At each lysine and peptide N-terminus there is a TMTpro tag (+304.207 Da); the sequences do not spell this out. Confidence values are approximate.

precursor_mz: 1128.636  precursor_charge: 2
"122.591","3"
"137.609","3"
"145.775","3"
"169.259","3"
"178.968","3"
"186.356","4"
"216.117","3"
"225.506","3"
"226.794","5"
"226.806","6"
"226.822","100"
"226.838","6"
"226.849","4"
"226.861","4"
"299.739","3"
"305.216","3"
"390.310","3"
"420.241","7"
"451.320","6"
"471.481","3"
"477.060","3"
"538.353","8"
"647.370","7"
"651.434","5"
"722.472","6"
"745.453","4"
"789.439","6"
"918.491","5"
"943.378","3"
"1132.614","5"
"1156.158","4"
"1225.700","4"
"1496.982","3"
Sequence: DLNAAELTETTAALSK
Reliability: 0.99
Molecular formula: C85[13C]14H168N20[15N]4O34; Matched intensity: 26%; Backbone bonds with an ion: 10 of 15; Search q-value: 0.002; Protein's organism: Bdellovibrio bacteriovorus; Measured neutral mass: 2255.257 Da; Order not fixed by the main ion series: L2-N3, E9-A12
Fragment assignments: y1 = 451.32; y2 = 538.35; y3 = 651.43; y4 = 722.47; y9 = 1225.70; b1 = 420.24; b3 = 647.37; b5 = 789.44; b6 = 918.49; b8 = 1132.61; intact tag = 305.22

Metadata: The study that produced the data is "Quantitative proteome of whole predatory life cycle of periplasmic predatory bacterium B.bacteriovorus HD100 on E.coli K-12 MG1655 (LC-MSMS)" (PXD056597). The sample analysed here came from Bdellovibrio bacteriovorus HD100. Conditions of this sample: strain: HD100 and K-12 MG1655; material: cell pellet; genotype: wild type; medium: Ca/HEPES buffer. Enzyme used for proteolysis: trypsin. Measurements were performed with Orbitrap Fusion Lumos as the instrument.